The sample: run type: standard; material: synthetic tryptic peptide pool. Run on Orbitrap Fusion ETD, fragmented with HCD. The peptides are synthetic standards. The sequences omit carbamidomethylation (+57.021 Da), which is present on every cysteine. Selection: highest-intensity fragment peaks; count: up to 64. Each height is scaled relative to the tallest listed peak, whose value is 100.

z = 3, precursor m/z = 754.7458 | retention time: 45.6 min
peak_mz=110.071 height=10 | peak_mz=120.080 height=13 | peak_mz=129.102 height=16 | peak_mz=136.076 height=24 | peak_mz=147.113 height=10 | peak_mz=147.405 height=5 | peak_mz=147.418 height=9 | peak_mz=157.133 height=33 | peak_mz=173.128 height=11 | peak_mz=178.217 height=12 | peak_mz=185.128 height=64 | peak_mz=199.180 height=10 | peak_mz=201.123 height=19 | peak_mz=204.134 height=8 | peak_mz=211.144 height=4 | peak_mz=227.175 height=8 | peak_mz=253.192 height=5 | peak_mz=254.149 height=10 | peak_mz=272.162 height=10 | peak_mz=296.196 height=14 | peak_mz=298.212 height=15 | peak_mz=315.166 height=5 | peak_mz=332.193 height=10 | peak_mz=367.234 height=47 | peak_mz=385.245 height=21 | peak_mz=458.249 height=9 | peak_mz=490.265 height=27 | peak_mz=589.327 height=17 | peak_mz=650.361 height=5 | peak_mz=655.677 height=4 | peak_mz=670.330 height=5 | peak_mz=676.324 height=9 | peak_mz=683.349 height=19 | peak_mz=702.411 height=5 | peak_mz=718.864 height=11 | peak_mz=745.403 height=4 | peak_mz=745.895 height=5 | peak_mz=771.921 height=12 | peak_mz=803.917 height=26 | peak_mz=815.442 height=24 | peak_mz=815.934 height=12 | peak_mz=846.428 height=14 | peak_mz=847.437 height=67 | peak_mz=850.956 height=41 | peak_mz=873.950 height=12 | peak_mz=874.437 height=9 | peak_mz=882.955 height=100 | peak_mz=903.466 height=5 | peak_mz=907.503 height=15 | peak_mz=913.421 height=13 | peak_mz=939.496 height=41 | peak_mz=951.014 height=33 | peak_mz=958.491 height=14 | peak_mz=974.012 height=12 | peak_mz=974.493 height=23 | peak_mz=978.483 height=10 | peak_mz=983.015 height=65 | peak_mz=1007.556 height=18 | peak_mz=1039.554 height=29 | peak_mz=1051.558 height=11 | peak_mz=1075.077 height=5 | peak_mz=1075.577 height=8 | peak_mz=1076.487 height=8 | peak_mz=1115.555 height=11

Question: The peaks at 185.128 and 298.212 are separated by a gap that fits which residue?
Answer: The residue matching the gap of 113.084 is leucine or isoleucine (L/I), residue mass 113.084.

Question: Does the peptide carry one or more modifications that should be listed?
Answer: Yes, this peptide has oxidation on M14.

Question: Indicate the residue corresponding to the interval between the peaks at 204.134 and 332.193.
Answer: The residue mass of glutamine (Q) is 128.059, which matches the gap of 128.059.

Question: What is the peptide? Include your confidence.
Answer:
#1 LALSIASGLAHLHM(ox)EIVGTQGK, secure

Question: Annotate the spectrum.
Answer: y1 +K at 147.113, y2 +G at 204.134, y3 +Q at 332.193, y5 +GT at 490.265, y6 +V at 589.327, y7 +I at 702.411, y9 +M(ox)E at 978.483, y10 +H at 1115.555, y12^2+ +HL at 683.349, y13^2+ +A at 718.864, y15^2+ +GL at 803.917, y16^2+ +S at 847.437, y17^2+ +A at 882.955, y18^2+ +I at 939.496, y19^2+ +S at 983.015, y19^3+ at 655.677, y20^2+ +L at 1039.554, y21^2+ +A at 1075.077, b2 +LA at 185.128, b3 +L at 298.212, b4 +S at 385.245, y1-18 at 129.102, y3-17 at 315.166, y10-64 at 1051.558, y15-64^2+ at 771.921, y16-64^2+ at 815.442, y17-64^2+ at 850.956, y17-18^2+ at 873.950, y17-17^2+ at 874.437, y18-64^2+ at 907.503, y19-64^2+ at 951.014, y19-18^2+ at 974.012, y19-17^2+ at 974.493, y20-64^2+ at 1007.556, b4-18 at 367.234, a2 at 157.133, internal LS-28 at 173.128, internal LS at 201.123, internal ALS-18 at 254.149, internal ALS at 272.162, imm H at 110.071, y16-64^2+ isotope at 815.934, y21^2+ isotope at 1075.577